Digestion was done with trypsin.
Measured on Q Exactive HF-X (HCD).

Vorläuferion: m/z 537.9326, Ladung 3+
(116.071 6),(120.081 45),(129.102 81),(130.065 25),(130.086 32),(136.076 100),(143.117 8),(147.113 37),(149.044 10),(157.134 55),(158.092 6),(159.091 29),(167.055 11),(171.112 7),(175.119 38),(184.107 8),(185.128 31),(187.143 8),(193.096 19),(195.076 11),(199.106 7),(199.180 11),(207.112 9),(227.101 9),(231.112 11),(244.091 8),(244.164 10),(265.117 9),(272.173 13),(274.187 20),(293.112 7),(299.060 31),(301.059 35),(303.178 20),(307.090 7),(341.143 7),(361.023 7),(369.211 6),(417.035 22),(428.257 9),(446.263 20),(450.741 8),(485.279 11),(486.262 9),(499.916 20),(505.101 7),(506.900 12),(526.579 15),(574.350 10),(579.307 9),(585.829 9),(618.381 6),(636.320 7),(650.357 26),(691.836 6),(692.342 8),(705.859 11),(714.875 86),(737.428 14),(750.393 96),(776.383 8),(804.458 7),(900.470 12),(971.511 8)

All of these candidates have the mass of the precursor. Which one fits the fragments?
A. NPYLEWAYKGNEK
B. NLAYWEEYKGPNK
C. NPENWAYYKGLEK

C; NPENWAYYKGLEK.

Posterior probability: 99%
Peak labels:
136.076 Imm-Y
129.102 y1-H2O
147.113 y1
130.086 y1-NH3
159.091 Imm-W
130.065 y2-NH3^2
499.916 y12^3
446.263 y4
737.428 y6
900.470 y7
195.076 b2-NH3
574.350 y5
486.262 y8^2
579.307 y9^2
971.511 y8
184.107 a2
692.342 y11-NH3^2
450.741 y7^2
636.320 y10^2
341.143 b3
369.211 y6^2
691.836 y11-H2O^2